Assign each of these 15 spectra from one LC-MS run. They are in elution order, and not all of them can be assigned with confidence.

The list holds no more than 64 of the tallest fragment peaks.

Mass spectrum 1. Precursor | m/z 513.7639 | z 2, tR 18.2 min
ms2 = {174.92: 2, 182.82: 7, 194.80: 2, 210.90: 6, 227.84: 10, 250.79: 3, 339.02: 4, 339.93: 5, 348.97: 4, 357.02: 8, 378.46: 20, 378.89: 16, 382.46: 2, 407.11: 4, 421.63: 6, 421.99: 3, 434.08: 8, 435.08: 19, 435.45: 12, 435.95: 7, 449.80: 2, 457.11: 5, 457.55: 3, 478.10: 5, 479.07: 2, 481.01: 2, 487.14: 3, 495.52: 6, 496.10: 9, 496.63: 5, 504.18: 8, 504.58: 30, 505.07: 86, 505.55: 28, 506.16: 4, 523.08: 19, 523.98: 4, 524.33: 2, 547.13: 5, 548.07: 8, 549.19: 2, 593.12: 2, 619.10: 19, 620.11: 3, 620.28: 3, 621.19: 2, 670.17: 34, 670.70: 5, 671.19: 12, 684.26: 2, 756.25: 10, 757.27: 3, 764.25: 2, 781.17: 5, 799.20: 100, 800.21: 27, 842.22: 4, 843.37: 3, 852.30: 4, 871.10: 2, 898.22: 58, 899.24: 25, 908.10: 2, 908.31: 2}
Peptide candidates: not identified

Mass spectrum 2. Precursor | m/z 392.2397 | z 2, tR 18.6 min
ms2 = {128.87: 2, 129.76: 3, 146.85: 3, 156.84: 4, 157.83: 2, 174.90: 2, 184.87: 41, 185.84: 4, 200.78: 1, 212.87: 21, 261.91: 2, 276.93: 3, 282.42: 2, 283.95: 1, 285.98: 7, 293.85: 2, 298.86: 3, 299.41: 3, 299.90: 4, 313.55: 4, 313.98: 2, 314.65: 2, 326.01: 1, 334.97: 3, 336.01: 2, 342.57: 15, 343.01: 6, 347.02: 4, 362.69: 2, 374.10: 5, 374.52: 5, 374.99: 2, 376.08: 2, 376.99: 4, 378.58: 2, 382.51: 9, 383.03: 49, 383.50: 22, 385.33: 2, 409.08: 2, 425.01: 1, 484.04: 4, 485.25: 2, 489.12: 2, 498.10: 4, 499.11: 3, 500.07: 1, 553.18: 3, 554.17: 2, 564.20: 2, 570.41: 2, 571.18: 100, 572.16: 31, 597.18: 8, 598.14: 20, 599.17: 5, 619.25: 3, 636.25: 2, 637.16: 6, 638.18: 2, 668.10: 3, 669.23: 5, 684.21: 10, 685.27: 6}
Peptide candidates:
1. VLSHSLK	more likely than not
Fragment assignments: y1 = 146.85, y3 = 347.02, y4 = 484.04, y5 = 571.18, y5++ = 285.98, y6 = 684.21, y6++ = 342.57, b2 = 212.87, b6 = 637.16, y5-H2O = 553.18, b6-H2O = 619.25, a2 = 184.87, a4 = 409.08, precursor-H2O++ = 383.03, y5 13C = 572.16, b6 13C = 638.18, y6 13C = 685.27

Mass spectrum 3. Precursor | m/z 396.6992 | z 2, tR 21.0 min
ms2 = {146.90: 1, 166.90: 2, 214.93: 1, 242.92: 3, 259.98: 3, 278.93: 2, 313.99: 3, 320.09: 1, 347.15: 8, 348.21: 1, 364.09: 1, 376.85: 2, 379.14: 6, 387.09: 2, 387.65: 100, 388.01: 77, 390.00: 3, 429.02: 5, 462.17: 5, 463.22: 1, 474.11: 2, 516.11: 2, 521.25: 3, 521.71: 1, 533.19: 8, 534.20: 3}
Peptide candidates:
1. QMADSLK	more likely than not
Fragment assignments: y3 = 347.15, y4 = 462.17, b2 = 259.98, b2-NH3 = 242.92, b3-NH3 = 313.99, b4-NH3 = 429.02, precursor-H2O++ = 387.65, y4 13C = 463.22

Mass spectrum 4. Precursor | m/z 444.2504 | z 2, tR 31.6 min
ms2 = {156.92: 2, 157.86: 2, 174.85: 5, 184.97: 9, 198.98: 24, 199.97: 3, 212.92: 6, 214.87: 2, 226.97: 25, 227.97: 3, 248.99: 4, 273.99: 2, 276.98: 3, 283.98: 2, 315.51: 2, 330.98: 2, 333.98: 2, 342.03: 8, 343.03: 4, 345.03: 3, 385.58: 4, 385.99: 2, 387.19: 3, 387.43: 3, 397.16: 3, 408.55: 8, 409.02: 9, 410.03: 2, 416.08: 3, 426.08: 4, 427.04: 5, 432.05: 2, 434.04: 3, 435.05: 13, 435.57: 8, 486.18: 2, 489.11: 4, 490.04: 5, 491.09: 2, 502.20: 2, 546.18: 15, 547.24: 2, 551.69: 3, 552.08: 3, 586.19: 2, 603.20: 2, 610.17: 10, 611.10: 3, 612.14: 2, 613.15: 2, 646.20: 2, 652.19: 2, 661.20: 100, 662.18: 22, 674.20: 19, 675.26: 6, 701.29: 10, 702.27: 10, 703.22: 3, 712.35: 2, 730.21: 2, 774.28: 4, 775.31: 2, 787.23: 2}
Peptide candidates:
1. LLDGGSGLR	highly likely
PTMs: none | Bond coverage: 6 of 8
Fragment assignments: y3 = 345.03, y4 = 432.05, y5 = 489.11, y6 = 546.18, y7 = 661.20, y8 = 774.28, b2 = 226.97, b3 = 342.03, y1-H2O = 156.92, a2 = 198.98, precursor-H2O++ = 435.05, y6 13C = 547.24, y7 13C = 662.18, y8 13C = 775.31

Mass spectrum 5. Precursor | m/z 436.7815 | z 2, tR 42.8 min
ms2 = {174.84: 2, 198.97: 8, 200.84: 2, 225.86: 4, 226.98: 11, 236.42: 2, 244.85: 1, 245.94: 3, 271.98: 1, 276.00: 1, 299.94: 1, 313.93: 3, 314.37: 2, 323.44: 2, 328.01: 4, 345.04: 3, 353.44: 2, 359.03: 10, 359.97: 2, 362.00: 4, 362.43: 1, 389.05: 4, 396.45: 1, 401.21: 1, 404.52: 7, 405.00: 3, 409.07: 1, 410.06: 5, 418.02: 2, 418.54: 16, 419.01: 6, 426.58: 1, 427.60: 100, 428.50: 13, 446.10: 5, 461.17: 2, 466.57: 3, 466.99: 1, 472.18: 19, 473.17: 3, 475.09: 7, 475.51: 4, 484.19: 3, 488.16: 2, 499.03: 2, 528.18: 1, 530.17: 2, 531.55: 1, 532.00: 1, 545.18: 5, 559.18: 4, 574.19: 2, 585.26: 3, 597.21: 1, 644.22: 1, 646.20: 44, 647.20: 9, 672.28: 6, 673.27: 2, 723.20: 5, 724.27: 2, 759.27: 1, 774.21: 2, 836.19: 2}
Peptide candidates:
1. LLTGVITR	highly likely
PTMs: none | Bond coverage: 3 of 7
Fragment assignments: y3 = 389.05, y5 = 545.18, y6 = 646.20, b2 = 226.98, b3 = 328.01, b5 = 484.19, a2 = 198.97, precursor-H2O++ = 427.60, y6 13C = 647.20

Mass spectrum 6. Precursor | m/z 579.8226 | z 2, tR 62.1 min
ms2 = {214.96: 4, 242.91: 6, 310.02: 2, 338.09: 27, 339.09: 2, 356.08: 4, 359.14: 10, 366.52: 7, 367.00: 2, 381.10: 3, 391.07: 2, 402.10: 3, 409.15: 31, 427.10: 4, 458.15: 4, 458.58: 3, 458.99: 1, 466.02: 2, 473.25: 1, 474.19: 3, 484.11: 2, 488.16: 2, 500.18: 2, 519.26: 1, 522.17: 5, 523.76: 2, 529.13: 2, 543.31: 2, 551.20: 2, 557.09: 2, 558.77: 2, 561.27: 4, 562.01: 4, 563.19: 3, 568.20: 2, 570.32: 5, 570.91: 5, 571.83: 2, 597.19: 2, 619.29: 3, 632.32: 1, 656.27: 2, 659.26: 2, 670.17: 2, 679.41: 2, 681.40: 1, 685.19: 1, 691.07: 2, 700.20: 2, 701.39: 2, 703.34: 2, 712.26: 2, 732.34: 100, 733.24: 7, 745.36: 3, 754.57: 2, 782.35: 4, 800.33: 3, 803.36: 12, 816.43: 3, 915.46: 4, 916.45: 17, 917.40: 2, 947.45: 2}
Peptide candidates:
1. EILAPLYPDK	highly likely
PTMs: none | Bond coverage: 5 of 9
Fragment assignments: y3 = 359.14, y4 = 522.17, y6 = 732.34, y7 = 803.36, y7++ = 402.10, y8 = 916.45, b2 = 242.91, b3 = 356.08, b4 = 427.10, b7 = 800.33, b3-H2O = 338.09, b4-H2O = 409.15, b6-H2O = 619.29, b7-H2O = 782.35, a2 = 214.96, y6 13C = 733.24, y8 13C = 917.40

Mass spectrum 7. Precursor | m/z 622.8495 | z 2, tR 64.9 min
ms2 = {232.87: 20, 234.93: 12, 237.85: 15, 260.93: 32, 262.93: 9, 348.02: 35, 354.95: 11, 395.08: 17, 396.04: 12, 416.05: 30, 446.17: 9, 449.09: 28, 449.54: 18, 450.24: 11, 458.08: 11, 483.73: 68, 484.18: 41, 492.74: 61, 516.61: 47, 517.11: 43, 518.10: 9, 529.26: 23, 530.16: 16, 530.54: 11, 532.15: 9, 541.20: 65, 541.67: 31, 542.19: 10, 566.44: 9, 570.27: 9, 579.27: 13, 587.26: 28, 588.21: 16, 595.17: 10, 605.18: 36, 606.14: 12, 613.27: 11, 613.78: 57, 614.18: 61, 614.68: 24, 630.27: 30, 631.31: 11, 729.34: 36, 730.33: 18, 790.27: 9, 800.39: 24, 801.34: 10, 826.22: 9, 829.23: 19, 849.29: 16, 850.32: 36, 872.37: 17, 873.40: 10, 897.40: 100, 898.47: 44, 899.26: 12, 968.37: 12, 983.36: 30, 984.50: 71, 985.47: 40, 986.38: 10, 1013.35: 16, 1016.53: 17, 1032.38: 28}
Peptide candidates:
1. YPSPAVLAEAVK	highly likely
PTMs: none | Bond coverage: 8 of 11
Fragment assignments: y4 = 446.17, y5 = 517.11, y6 = 630.27, y7 = 729.34, y8 = 800.39, y9 = 897.40, y10 = 984.50, y10++ = 492.74, y11++ = 541.20, b2 = 260.93, b3 = 348.02, y6-NH3 = 613.27, a6 = 587.26, precursor-H2O++ = 613.78, y5 13C = 518.10, y6 13C = 631.31, y7 13C = 730.33, y8 13C = 801.34, y9 13C = 898.47, y10 13C = 985.47

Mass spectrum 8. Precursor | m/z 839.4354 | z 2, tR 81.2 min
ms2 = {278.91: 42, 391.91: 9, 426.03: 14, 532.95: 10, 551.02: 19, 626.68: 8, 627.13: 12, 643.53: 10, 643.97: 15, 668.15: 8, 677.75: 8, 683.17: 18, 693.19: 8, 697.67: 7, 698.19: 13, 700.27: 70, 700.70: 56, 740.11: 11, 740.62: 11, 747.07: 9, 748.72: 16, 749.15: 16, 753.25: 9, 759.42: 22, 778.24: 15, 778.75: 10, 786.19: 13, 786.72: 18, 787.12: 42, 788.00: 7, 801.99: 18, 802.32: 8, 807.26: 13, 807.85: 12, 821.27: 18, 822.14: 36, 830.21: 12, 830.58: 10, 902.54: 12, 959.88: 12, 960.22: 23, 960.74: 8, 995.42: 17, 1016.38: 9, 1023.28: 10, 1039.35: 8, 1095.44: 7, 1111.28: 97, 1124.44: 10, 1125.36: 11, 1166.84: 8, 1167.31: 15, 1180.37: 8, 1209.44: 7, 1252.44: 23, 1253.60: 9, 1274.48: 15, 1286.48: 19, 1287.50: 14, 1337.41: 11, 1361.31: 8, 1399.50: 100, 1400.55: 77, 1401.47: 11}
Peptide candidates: no confident match

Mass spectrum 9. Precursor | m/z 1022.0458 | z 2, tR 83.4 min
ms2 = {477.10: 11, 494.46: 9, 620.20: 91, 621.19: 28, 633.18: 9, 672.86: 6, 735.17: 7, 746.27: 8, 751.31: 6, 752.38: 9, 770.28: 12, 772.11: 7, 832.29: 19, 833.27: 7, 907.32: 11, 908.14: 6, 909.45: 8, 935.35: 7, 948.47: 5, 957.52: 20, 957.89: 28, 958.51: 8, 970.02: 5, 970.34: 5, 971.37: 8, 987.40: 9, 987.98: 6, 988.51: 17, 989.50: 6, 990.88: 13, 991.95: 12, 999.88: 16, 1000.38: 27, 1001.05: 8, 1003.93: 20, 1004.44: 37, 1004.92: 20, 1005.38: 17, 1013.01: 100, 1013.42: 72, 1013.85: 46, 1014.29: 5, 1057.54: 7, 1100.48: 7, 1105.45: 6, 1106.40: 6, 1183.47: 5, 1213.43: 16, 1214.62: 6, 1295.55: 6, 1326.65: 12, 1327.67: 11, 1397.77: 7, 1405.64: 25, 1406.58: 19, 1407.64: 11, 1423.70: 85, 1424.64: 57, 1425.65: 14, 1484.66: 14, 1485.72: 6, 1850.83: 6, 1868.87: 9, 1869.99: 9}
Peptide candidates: no peptide assigned

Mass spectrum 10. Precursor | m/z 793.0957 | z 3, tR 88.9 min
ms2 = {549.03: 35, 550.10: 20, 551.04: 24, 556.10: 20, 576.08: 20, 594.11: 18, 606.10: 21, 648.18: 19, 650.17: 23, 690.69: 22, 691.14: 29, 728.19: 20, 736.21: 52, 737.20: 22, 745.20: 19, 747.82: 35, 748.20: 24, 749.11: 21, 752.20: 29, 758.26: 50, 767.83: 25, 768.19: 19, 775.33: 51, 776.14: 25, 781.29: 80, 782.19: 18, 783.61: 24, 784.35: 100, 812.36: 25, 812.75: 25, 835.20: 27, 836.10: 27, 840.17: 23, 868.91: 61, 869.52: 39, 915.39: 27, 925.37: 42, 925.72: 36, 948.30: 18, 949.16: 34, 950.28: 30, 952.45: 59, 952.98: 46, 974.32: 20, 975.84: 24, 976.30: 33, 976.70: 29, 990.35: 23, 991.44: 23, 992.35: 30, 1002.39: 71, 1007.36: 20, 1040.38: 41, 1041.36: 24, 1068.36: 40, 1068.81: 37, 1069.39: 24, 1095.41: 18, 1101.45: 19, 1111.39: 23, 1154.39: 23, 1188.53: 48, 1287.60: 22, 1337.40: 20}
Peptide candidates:
1. QIGQTLLENPEFGPHIIETLK	almost certain
PTMs: none | Bond coverage: 8 of 20
Fragment assignments: y12++ = 691.14, y13++ = 747.82, y14++ = 812.75, y15++ = 868.91, y16++ = 925.37, y17++ = 976.30, y18++ = 1040.38, y19++ = 1068.36

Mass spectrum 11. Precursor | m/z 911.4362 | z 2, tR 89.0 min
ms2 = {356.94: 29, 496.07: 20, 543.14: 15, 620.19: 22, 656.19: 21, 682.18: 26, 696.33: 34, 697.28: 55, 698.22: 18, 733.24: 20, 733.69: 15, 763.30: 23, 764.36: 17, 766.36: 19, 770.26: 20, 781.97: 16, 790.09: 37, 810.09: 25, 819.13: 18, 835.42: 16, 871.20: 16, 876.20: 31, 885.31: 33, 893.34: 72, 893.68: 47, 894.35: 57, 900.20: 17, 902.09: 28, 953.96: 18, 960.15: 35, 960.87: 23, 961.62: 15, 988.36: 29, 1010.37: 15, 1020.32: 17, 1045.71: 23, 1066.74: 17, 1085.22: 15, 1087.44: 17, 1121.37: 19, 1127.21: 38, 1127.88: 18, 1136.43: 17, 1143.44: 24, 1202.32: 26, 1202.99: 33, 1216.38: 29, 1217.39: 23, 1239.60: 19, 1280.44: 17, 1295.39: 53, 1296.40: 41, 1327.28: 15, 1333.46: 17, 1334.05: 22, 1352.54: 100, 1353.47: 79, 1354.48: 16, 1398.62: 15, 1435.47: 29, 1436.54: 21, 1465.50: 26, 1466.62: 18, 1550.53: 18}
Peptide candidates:
1. DQLLGPLSNAMGEAYDK	about even
Fragment assignments: y4 = 496.07, y6 = 682.18, y10 = 1085.22, y10++ = 543.14, y12 = 1295.39, y13 = 1352.54, y14 = 1465.50, y14++ = 733.24, y15++ = 790.09, b3 = 356.94, y12 13C = 1296.40, y13 13C = 1353.47, y14 13C = 1466.62

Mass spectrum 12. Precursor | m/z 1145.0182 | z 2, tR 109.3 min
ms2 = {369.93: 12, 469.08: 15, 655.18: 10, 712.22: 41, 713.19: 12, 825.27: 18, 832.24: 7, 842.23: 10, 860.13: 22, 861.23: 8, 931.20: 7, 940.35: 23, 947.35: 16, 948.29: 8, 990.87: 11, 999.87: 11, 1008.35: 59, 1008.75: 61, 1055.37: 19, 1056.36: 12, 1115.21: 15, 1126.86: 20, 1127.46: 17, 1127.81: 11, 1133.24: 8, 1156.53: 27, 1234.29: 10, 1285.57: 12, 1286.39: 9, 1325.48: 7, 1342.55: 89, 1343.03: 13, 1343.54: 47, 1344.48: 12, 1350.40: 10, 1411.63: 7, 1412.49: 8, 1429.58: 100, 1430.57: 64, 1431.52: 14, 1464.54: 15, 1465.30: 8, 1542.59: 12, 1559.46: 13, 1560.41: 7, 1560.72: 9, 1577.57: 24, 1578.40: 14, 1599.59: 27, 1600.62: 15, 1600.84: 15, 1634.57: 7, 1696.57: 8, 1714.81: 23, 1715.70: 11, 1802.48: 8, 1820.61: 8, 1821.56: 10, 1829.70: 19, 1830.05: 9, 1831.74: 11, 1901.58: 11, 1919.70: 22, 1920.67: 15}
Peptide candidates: no reliable match

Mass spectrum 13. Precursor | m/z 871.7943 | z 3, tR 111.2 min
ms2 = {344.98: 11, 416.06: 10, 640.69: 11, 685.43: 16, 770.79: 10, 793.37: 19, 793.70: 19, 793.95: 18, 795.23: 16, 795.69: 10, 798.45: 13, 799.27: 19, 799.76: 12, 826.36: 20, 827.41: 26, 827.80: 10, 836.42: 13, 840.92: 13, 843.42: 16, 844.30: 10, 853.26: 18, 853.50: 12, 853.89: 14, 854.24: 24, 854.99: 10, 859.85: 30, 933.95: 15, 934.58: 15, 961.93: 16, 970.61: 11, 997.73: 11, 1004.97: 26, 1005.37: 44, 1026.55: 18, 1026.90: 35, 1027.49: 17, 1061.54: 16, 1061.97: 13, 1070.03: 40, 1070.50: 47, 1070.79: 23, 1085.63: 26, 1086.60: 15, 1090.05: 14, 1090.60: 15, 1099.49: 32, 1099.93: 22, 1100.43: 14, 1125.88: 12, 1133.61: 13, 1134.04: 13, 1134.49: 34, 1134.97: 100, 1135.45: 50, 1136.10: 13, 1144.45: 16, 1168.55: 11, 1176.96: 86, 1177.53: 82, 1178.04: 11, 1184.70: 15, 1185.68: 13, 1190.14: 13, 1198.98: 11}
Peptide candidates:
1. FLSSGISELGDHLGPLLWQFAPTK	highly likely
PTMs: none | Bond coverage: 8 of 23
Fragment assignments: y4 = 416.06, y15++ = 840.92, y18++ = 1005.37, y19++ = 1061.54, y20++ = 1090.05, y21++ = 1133.61, y22++ = 1176.96, b9 = 934.58, b20++ = 1099.49, b21++ = 1134.97, y9-H2O = 1085.63, b18++ or y17++ = 961.93, y9-H2O 13C = 1086.60

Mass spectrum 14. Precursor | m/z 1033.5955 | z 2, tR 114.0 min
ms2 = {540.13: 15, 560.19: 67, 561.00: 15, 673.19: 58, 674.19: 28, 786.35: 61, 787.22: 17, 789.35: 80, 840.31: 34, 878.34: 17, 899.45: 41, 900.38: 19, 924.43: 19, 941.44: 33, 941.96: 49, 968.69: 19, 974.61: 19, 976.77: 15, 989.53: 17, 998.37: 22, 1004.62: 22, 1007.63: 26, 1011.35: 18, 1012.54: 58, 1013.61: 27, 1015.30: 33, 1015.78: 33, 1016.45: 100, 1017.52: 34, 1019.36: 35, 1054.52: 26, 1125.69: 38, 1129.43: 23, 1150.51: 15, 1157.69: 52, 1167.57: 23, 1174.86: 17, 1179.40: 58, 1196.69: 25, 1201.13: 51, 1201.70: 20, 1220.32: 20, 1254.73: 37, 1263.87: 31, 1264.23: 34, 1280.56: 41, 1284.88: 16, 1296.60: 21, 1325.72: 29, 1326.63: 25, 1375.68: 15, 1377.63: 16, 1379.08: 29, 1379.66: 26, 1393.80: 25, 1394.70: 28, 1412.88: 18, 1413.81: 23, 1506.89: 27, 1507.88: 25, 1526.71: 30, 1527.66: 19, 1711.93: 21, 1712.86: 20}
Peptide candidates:
1. AIGLGQNSAEILLLLGLENK	about even
2. AIGLGQNSAEILLLLGLQDK	about even
Fragment assignments, taking the likeliest candidate: y5 = 560.19, y6 = 673.19, y7 = 786.35, y8 = 899.45, y9 = 1012.54, y10 = 1125.69, y11 = 1254.73, y12 = 1325.72, y13 = 1412.88, y14 = 1526.71, y16 = 1711.93, y18++ = 941.96, b6 = 540.13, b11 = 1054.52, b12 = 1167.57, b13 = 1280.56, b14 = 1393.80, b15 = 1506.89, y13-H2O = 1394.70, b10-NH3 = 924.43, b12-NH3 = 1150.51, b14-H2O = 1375.68, y5 13C = 561.00, y6 13C = 674.19, y7 13C = 787.22, y8 13C = 900.38, y9 13C = 1013.61, y12 13C = 1326.63, b15 13C = 1507.88, y14 13C = 1527.66, y16 13C = 1712.86

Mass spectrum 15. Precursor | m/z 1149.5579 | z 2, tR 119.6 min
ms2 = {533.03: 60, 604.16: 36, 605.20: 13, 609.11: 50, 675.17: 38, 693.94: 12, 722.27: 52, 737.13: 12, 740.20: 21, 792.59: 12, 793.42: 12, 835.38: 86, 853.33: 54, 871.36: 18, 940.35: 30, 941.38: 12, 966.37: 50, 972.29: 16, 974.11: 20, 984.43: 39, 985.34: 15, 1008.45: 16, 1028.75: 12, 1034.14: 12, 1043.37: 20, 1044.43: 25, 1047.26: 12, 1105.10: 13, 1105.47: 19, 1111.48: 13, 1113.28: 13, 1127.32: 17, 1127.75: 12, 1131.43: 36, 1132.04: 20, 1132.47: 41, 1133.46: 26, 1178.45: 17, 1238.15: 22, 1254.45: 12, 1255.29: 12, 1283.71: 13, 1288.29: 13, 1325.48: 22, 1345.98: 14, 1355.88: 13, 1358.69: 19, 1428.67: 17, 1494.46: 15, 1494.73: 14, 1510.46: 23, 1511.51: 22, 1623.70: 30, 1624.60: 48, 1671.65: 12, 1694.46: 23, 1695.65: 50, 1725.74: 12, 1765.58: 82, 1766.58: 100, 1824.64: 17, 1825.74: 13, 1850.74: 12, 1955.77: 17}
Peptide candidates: none found

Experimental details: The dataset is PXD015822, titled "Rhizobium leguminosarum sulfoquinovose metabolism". Sample: Rhizobium cf. leguminosarum. Sample details: material: whole cell lysate; treatment: sulfoquinovose. The digesting enzyme was trypsin. MS instrument: LTQ Orbitrap Elite | fragmentation: CID. MS2 resolution: low (0.5 m/z tolerance).